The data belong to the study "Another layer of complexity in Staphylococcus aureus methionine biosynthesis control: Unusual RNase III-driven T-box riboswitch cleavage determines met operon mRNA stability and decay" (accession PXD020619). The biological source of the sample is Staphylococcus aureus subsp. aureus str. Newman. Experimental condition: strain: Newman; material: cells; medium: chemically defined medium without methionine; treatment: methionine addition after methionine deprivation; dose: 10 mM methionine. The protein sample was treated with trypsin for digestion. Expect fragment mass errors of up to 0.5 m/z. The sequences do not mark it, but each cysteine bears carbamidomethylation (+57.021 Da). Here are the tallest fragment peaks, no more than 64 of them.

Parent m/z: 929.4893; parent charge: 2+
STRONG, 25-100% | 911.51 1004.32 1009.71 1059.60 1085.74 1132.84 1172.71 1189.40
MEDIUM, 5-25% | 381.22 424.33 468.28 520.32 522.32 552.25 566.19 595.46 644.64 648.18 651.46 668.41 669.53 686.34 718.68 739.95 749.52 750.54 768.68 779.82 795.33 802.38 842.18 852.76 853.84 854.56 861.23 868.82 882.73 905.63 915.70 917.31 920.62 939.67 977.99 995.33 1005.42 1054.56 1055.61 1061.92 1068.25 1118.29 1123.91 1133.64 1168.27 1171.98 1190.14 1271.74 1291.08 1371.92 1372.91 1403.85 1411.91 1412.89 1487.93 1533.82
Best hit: QEIDTVYSGDIAAAVGLK(+8.01)
Conf.: 99%
Molecular formula: C75[13C]6H132N18[15N]2O29
Mass error: +1.6 ppm
Neutral mass: 1856.964 Da
Peak annotations: y4 (424.33), y8 (750.54), y11 (1009.71), y12 (1172.71), y13 (1271.74), y14 (1372.91), y15 (1487.93), b6 (686.34), b15 (1533.82), y10-NH3 (905.63), b4-H2O (468.28), b6-H2O (668.41), b6-NH3 (669.53), parent-H2O^2+ (920.62)